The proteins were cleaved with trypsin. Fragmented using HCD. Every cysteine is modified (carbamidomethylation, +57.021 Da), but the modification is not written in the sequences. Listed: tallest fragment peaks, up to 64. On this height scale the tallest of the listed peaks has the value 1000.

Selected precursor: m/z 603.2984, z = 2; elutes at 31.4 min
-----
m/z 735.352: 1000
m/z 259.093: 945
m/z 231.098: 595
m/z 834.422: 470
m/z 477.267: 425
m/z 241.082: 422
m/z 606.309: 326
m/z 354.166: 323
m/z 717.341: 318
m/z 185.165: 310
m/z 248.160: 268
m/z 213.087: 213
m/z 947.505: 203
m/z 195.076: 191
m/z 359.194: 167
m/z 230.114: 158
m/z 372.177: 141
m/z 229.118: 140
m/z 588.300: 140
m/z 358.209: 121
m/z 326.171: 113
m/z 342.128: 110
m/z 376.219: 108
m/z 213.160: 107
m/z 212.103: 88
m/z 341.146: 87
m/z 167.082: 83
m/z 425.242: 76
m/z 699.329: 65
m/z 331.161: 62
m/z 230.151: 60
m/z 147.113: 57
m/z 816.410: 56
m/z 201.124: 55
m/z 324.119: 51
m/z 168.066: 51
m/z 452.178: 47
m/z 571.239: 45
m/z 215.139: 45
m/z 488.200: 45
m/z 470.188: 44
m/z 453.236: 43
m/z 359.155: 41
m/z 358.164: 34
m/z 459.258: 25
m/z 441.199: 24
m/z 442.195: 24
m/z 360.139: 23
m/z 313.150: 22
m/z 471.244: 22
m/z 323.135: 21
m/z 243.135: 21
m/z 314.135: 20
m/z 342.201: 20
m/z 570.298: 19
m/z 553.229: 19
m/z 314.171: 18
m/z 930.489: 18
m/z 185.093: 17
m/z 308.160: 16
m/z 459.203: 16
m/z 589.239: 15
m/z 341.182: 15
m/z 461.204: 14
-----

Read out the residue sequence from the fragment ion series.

The precursor is at m/z 603.2984, its charge is 2+, and its neutral mass is 1204.582 Da.

The y ladder begins at 19.018 (water plus a proton) and is read from the C-terminus:
y1 147.113: +128.095 = K
y2 248.160: +101.047 = T
y3 376.219: +128.059 = Q
y4 477.267: +101.048 = T
y5 606.309: +129.042 = E
y6 735.352: +129.043 = E
y7 834.422: +99.070 = V
y8 947.505: +113.083 = L/I
From the last y ion to the whole peptide (MH+): 258.08 = a mass that would fit E + E

From a start of one proton (1.007), the b ions read from the N-terminal end:
b2 259.093: +258.086 = a mass that would fit E + E
b3 372.177: +113.084 = L/I
b4 471.244: +99.067 = V

Together the steps give (258.086 Da)LVEETQTK, with each open stretch written as its mass. Read L as L or I.

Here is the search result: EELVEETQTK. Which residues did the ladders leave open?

EE accounts for the 258.086 gap (calc. 258.085).
The peptide's calculated mass is 1204.582 Da.

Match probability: 0.99
Labelled peaks:
* 147.113 = y1
* 185.165 = int(LV-CO)
* 201.124 = int(VE-CO)
* 212.103 = int(TQ-H2O)
* 213.160 = int(LV)
* 215.139 = int(EL-CO)
* 229.118 = int(VE)
* 230.114 = int(TQ)
* 230.151 = y2-H2O
* 231.098 = a2
* 241.082 = b2-H2O
* 243.135 = int(EL)
* 248.160 = y2
* 259.093 = b2
* 313.150 = int(TQT-H2O)
* 331.161 = int(TQT)
* 341.146 = int(ETQ-H2O)
* 342.128 = int(EET-H2O)
* 342.201 = int(ELV)
* 354.166 = b3-H2O
* 358.164 = int(VEE)
* 358.209 = y3-H2O
* 359.155 = int(ETQ)
* 359.194 = y3-NH3
* 360.139 = int(EET)
* 372.177 = b3
* 376.219 = y3
* 453.236 = b4-H2O
* 459.258 = y4-H2O
* 471.244 = b4
* 477.267 = y4
* 488.200 = int(EETQ)
* 588.300 = y5-H2O
* 606.309 = y5
* 717.341 = y6-H2O
* 735.352 = y6
* 816.410 = y7-H2O
* 834.422 = y7
* 947.505 = y8